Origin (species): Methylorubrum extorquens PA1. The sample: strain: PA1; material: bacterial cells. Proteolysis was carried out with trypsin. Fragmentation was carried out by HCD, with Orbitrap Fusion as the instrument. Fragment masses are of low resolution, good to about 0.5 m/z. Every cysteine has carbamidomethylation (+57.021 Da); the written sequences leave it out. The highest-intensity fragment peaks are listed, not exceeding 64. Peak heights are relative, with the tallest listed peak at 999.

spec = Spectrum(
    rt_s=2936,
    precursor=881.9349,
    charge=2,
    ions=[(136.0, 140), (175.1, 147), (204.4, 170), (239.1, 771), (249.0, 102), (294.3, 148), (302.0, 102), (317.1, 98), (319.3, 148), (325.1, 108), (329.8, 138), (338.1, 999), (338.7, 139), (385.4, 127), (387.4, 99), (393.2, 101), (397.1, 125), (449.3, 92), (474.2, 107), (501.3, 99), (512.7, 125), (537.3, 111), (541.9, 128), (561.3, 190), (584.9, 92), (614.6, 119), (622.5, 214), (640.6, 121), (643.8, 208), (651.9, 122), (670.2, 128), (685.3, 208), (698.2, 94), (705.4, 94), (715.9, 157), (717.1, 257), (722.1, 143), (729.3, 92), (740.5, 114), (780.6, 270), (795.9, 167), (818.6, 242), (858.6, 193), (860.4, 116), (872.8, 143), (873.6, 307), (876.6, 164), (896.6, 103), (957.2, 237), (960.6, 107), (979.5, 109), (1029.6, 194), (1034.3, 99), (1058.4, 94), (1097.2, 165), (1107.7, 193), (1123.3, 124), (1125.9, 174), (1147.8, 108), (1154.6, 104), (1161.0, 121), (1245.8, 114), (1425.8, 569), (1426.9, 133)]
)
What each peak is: 136.0 imm Y; 175.1 y1; 239.1 b2; 338.1 b3; 537.3 y4; 614.6 y10^2; 872.8 p-H2O^2; 1425.8 y12; 1426.9 y12 isotope
Suggested sequence: THVPTPVMAEYYAQR
Conf.: probable
Modified residues: none | Precursor mass error: +2.5 ppm | Bonds covered: 5 of 14 | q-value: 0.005 | Neutral mass: 1761.855 Da | Residues the ladder does not order: T1-H2, P4-T5, P6-Y11, Y12-Q14